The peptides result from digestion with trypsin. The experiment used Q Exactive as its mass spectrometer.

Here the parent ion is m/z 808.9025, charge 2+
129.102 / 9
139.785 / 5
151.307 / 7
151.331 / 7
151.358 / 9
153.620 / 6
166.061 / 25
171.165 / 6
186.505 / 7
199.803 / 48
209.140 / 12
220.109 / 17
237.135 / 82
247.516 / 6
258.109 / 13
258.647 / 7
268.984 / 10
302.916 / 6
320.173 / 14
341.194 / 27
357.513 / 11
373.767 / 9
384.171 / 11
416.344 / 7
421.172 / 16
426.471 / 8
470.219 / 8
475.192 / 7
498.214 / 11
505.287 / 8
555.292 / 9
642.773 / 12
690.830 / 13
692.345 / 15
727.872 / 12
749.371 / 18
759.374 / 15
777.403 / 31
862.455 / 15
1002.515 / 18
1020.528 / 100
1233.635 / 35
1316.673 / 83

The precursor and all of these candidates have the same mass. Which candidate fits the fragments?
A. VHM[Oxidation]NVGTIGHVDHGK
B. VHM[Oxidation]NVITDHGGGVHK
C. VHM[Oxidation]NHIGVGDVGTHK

Answer: A (VHM[Oxidation]NVGTIGHVDHGK).

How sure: very high
Fragment ions:
| m/z | ion |
|---|---|
| 1020.528 | y(10) |
| 1316.673 | y(13)-CH4SO |
| 237.135 | b(2) |
| 1233.635 | y(12) |
| 341.194 | y(3) |
| 749.371 | y(7) |
| 1002.515 | y(10)-H2O |
| 759.374 | y(14)^2 |
| 862.455 | y(8) |
| 692.345 | y(6) |
| 320.173 | b(3)-CH4SO |
| 209.140 | a(2) |
| 384.171 | b(3) |
| 498.214 | b(4) |
| 555.292 | y(5) |
| 129.102 | y(1)-H2O |
| 470.219 | a(4) |